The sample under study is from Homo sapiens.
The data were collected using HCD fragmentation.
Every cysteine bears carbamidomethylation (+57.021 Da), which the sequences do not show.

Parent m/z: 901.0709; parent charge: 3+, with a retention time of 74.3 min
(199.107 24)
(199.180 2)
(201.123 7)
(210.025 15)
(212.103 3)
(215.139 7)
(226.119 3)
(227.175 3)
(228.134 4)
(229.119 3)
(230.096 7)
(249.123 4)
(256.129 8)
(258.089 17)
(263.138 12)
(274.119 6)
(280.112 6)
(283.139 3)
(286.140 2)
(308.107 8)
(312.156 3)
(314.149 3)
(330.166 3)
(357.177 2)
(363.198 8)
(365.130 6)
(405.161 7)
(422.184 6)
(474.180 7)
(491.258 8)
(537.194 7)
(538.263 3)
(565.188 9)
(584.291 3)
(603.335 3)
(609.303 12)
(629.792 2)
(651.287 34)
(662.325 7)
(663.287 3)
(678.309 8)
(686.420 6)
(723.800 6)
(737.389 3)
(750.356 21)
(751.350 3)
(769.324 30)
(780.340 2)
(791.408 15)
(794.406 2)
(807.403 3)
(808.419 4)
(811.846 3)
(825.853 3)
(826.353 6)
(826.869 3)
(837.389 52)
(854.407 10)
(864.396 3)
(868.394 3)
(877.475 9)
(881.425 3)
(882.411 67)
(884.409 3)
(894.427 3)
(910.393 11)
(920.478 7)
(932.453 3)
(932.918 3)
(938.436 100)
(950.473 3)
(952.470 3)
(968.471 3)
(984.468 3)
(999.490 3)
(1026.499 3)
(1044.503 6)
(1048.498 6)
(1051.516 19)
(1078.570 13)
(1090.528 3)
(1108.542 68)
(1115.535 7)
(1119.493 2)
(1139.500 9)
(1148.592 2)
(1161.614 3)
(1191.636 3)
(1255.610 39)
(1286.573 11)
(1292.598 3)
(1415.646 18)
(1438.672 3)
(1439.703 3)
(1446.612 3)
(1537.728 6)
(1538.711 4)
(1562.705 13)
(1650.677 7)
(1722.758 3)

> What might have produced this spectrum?
LEHSAACLPCFCFGITSVCQSTR, 0.98

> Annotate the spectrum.
215.139 is a2+, 230.096 is int. PC-CO, 258.089 is int. PC, 280.112 is int. CF-CO, 308.107 is int. CF, 363.198 is y3+, 365.130 is int. CFG, 405.161 is int. PCF, 491.258 is y4+, 538.263 is b5+, 565.188 is int. PCFC, 609.303 is b6+, 651.287 is y5+, 723.800 is b12++, 750.356 is y6+, 769.324 is b7+, 825.853 is b14++, 837.389 is y7+, 864.396 is b8-H2O+, 882.411 is b8+, 910.393 is y15++, 932.918 is b16++, 938.436 is y8+, 1051.516 is y9+, 1090.528 is y10-H2O+, 1108.542 is y10+, 1139.500 is b10+, 1255.610 is y11+, 1286.573 is b11+, 1415.646 is y12+, 1446.612 is b12+, 1562.705 is y13+, 1650.677 is b14+, 1722.758 is y14+